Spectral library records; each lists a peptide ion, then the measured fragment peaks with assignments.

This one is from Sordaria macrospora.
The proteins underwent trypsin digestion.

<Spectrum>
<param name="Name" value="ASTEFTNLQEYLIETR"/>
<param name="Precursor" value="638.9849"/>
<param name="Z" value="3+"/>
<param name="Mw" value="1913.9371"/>
<mz>136.069 158.093 159.077 175.118 199.179 203.102 213.086 215.139 216.098 224.102 231.096 240.097 241.081 242.113 242.150 249.160 258.108 259.140 263.139 265.118 276.167 277.154 326.170 353.145 371.154 387.195 388.184 389.168 405.209 437.212 476.250 497.240 500.211 517.271 518.293 536.237 550.296 586.285 631.376 637.281 663.378 677.329 706.325 715.308 733.313 747.358 751.325 794.440 810.448 828.399 864.405 881.486 905.470 923.483 1010.514 1016.452 1033.521 1034.506 1051.541 1052.521 1121.492 1164.610 1278.656 1284.540</mz>
<relInt>527 42 73 163 62 30 91 48 72 63 43 90 52 114 45 55 110 52 30 31 500 30 49 62 52 49 30 49 436 78 31 74 36 33 1000 44 125 31 778 32 78 31 33 181 113 101 121 874 70 46 98 37 128 985 91 42 34 163 354 34 117 70 30 30</relInt>
<ion>"" "y(1)-NH3+" "b(2)+" "y(1)+" "" "TE-CO internal" "TE-H2O internal" "" "TN internal" "" "TE internal" "QE-H2O internal" "" "b(3)-H2O+" "LQ internal" "YL-CO internal" "QE internal" "y(2)-NH3+" "" "" "y(2)+" "YL internal" "" "" "b(4)-H2O+" "y(3)-H2O+" "y(3)-NH3+" "b(4)+" "y(3)+" "" "FTNL internal" "" "" "y(8)-H2O++" "y(4)+" "b(5)+" "" "" "y(5)+" "b(6)+" "" "" "" "" "b(7)-H2O+" "" "b(7)+" "y(6)+" "" "" "b(8)+" "" "y(7)-H2O+" "y(7)+" "" "" "y(8)-H2O+" "y(8)-NH3+" "y(8)+" "" "" "" "y(10)+" ""</ion>
</Spectrum>
Assignment confidence: confident, 99%

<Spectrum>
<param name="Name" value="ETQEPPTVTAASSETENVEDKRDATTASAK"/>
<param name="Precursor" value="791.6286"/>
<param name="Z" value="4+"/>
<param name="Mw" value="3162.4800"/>
<mz>218.148 230.113 231.098 234.146 240.098 241.081 258.108 278.152 280.166 296.160 297.119 298.176 305.182 323.135 341.145 359.156 395.230 470.189 478.267 488.190 496.279 506.263 567.316 607.309 638.349 649.351 705.849 725.374 753.426 765.348 783.357 818.404 868.428 882.424 892.781 893.105 893.428 920.482 932.936 933.450 941.447 976.468 1032.430 1046.982 1048.574 1091.026 1133.028 1179.493 1241.593 1278.558 1349.595 1436.607 1505.748 1564.704 1628.709 1951.928 2020.925 2038.950 2109.992 2282.070 2381.121 2579.231 2658.293 2676.276</mz>
<relInt>22 110 47 24 76 222 259 50 35 50 113 19 66 483 339 90 55 206 74 72 43 22 39 22 60 45 94 28 23 23 30 34 93 38 408 1000 334 23 50 73 26 19 25 20 418 126 25 34 44 42 51 21 102 61 92 228 58 466 529 613 128 342 237 71</relInt>
<ion>"y(2)+" "TQ internal" "b(2)+" "" "QE-H2O internal" "" "QE internal" "PPT-H2O internal" "PTV-H2O internal" "PPT internal" "" "PTV internal" "y(3)+" "" "b(3)-H2O+" "b(3)+" "PPTV internal" "b(4)-H2O+" "" "b(4)+" "PPTVT internal" "" "PPTVTA internal" "" "" "y(7)+" "" "" "" "b(7)-H2O+" "b(7)+" "" "y(16)++" "b(8)+" "y(26)+++" "" "" "y(9)+" "y(17)++" "" "" "y(18)++" "" "y(20)-NH3++" "y(10)+" "y(21)++" "y(22)-NH3++" "" "y(24)++" "" "" "" "y(14)+" "" "" "y(18)+" "y(19)-H2O+" "y(19)+" "y(20)+" "y(22)+" "y(23)+" "y(25)+" "y(26)-H2O+" "y(26)+"</ion>
</Spectrum>
Assignment confidence: confident, 99%

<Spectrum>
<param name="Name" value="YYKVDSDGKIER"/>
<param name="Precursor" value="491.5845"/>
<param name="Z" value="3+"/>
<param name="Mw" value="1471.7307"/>
<mz>119.047 129.102 136.076 169.097 175.119 183.149 186.124 187.108 198.528 215.103 218.150 228.170 256.167 264.663 273.175 292.166 299.138 304.163 326.171 327.134 343.198 359.199 377.200 391.234 393.710 402.715 417.246 437.230 451.222 455.229 460.228 500.757 506.262 545.255 545.342 554.296 564.805 565.295 602.365 669.330 680.343 717.392 730.380 786.406 804.421 871.381 893.436 901.434 902.425 919.455 929.445 930.465 1000.492 1018.517 1028.507 1146.612 1309.675 1472.747</mz>
<relInt>42 687 1000 11 119 35 61 13 10 23 26 22 12 11 25 88 403 90 13 33 45 14 13 33 19 111 334 23 14 10 108 21 14 33 28 38 40 44 477 12 28 66 10 14 187 30 11 47 12 382 15 13 11 529 18 544 150 112</relInt>
<ion>"" "" "imm(Y)" "" "y(1)+" "" "GK internal" "VD-CO internal" "" "VD internal" "" "KV internal" "" "y(4)-NH3++" "y(4)++" "YK internal" "a(2)+" "y(2)+" "" "b(2)+" "KVD internal" "y(6)++" "" "YKV internal" "y(7)-H2O++" "y(7)++" "y(3)+" "y(11)+++" "y(8)-H2O++" "b(3)+" "y(8)++" "y(9)-H2O++" "YKVD internal" "" "y(4)+" "b(4)+" "y(10)-H2O++" "y(10)-NH3++" "y(5)+" "b(5)+" "" "y(6)+" "" "y(7)-H2O+" "y(7)+" "b(7)+" "" "y(8)-H2O+" "y(8)-NH3+" "y(8)+" "" "" "" "y(9)+" "" "y(10)+" "y(11)+" "prec+"</ion>
</Spectrum>
Assignment confidence: confident, 99%

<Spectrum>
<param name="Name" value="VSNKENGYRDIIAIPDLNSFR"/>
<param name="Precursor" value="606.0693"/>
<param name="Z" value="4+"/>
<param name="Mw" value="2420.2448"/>
<mz>169.132 175.120 183.149 185.092 187.108 197.129 211.143 213.087 226.118 301.839 310.213 322.187 326.170 409.219 451.744 506.237 523.263 558.293 619.327 630.308 636.346 660.840 722.367 731.377 734.345 751.373 804.407 830.409 831.400 848.425 901.474 902.481 903.462 961.479 1001.551 1032.514 1160.594 1161.571 1163.542 1248.628 1274.646 1276.618 1344.677 1347.660 1361.694 1362.666 1372.660 1389.712 1432.748 1460.729 1460.760 1573.840</mz>
<relInt>14 33 25 47 20 11 85 131 11 23 20 13 25 57 31 25 169 11 14 10 355 11 25 10 11 297 10 11 53 1000 71 198 23 12 14 70 22 12 123 54 48 188 23 84 122 11 14 119 56 35 201 19</relInt>
<ion>"" "y(1)+" "IP-CO internal" "PD-CO internal" "b(2)+" "" "IP internal" "PD internal" "" "" "" "y(2)+" "IPD internal" "y(3)+" "" "y(4)-NH3+" "y(4)+" "b(5)+" "y(5)-NH3+" "b(11)-NH3++" "y(5)+" "" "b(13)-NH3++" "" "y(6)-NH3+" "y(6)+" "" "y(7)-H2O+" "y(7)-NH3+" "y(7)+" "" "" "" "" "" "" "" "" "b(10)+" "a(11)+" "" "b(11)+" "" "" "" "" "" "b(12)+" "a(13)+" "" "b(13)+" "b(14)+"</ion>
</Spectrum>
Assignment confidence: confident, 99%